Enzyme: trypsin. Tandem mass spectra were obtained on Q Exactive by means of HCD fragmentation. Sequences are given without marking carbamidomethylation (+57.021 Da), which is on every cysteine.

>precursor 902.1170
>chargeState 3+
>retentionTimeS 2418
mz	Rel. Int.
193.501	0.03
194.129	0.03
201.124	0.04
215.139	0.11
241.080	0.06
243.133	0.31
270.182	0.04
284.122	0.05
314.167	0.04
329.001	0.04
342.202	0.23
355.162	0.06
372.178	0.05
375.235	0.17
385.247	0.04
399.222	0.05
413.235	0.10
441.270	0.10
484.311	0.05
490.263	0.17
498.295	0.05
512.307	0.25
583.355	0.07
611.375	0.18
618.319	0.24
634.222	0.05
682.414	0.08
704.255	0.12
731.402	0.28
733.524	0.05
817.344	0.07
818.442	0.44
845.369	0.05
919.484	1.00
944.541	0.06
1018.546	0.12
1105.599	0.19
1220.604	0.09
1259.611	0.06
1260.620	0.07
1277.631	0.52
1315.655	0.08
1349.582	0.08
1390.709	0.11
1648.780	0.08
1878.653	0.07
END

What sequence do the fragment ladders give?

The precursor appears at m/z 902.1170 with charge 3+; its neutral mass is 2703.329 Da.

Take water plus a proton (19.018) as the start and read the y series from the C-terminus:
y(n) 375.235: +356.217 = a gap, left open
y(n) 490.263: +115.028 = D
y(n) 618.319: +128.056 = Q
y(n) 731.402: +113.083 = L/I
y(n) 818.442: +87.040 = S
y(n) 919.484: +101.042 = T
y(n) 1018.546: +99.062 = V
y(n) 1220.604: +202.058 = a gap (could be A + M, or D + S, in either order)
y(n) 1277.631: +57.027 = G
y(n) 1390.709: +113.078 = L/I
y(n) 1648.780: +258.071 = tentatively E + E
Final y -> MH+: 1055.56 = a gap, left open

b ladder, starting at 1.007 for a proton, read from the N-terminus:
b2 243.133: +242.126 = a gap (could be E + L/I, or K + N, in either order)
b3 342.202: +99.069 = V
b4 441.270: +99.068 = V
b5 512.307: +71.037 = A
b6 611.375: +99.068 = V
b7 682.414: +71.039 = A

Given the precursor mass, the b ion at 682.414 and the y ion at 1648.780 break bonds that are 374.15 apart: a gap, left open

So far the sequence reads {242.126}VVAVA{374.15}{258.071}LG{202.058}VTSLQD{356.217}, with masses in place of the unread parts. Mass does not tell L from I, so L stands for either.

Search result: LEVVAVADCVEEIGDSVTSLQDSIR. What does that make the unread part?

LE weighs 242.127, for the gap of 242.126.
DC[Carbamidomethyl]V weighs 374.126, for the gap of 374.15.
EE weighs 258.085, for the gap of 258.071.
DS weighs 202.059, for the gap of 202.058.
SIR weighs 356.217, for the gap of 356.217.
Its calculated mass is 2703.327 Da, and the precursor gives 2703.329.

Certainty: 0.99
What each peak is:
919.48: y8
1277.63: y12
818.44: y7
243.13: b2
731.40: y6
512.31: b5
618.32: y5
342.20: b3
611.38: b6
375.24: y3
490.26: y4
1018.55: y9
1390.71: y13
215.14: a2
441.27: b4
1220.60: y11
682.41: b7
1648.78: y15
1260.62: y12-NH3
1259.61: y12-H2O
399.22: int EVVA
484.31: a5
372.18: int EEI
270.18: int VVA
201.12: int VT